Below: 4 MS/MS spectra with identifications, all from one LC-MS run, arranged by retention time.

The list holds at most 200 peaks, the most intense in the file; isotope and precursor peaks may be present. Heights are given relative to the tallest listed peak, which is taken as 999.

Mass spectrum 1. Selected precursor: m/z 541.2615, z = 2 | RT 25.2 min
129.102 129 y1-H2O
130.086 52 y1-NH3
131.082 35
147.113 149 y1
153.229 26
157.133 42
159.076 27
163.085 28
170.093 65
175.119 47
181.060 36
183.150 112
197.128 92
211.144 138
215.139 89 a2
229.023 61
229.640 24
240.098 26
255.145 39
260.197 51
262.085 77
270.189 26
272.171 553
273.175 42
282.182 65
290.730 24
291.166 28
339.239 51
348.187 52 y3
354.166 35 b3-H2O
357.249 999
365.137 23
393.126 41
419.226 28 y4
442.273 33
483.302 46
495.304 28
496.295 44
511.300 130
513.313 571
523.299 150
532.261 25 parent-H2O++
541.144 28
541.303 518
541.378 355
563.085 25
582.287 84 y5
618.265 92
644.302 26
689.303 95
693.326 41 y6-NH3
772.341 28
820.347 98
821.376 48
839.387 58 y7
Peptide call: EIEQYASNK
Estimated confidence: very likely, 90%
Probably co-isolated: NM[Oxidation]MAAC[Carbamidomethyl]DPR (2+), giving y1 at 175.12; b2 at 262.09; y2 at 272.17; b3 at 393.13; y5 at 618.27; y6 at 689.30; y7 at 820.35

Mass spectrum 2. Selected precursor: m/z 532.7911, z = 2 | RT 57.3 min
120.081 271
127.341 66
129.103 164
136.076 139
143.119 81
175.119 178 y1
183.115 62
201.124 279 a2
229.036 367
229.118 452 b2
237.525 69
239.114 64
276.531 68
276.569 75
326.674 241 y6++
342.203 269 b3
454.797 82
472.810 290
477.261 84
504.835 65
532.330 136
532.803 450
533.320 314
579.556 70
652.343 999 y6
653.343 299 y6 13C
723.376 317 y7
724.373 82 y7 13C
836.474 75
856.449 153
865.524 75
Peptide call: DLLAPGPPER
Estimated confidence: very likely, 90%

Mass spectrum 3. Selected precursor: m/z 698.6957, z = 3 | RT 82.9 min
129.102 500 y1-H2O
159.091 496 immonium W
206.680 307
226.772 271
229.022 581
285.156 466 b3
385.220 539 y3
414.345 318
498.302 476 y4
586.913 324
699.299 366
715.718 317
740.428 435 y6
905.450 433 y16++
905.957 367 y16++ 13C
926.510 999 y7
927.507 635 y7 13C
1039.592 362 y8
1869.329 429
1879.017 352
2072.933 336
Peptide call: LGNPAGTENNSIWELIHTK
Estimated confidence: very likely, 90%

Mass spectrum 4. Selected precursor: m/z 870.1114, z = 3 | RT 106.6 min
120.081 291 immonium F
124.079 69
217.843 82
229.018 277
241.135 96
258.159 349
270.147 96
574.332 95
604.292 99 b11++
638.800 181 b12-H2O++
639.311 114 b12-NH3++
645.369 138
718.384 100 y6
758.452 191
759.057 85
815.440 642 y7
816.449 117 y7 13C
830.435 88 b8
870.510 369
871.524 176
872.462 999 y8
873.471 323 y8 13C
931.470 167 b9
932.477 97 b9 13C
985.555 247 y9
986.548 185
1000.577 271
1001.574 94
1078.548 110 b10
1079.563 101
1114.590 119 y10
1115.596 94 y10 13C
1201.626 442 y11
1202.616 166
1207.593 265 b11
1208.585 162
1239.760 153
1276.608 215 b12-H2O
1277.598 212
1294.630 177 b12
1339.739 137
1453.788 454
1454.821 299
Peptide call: KGSLSIEDTFESISELGPLELMGR
Estimated confidence: very likely, 90%

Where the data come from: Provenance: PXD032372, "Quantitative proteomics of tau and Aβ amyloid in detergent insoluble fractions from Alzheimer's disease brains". Taxonomy: Homo sapiens. Experimental condition: material: frontal cortex; clinical group: Alzheimer's disease. The peptides come from proteins digested with trypsin. These are HCD spectra acquired on Orbitrap Eclipse.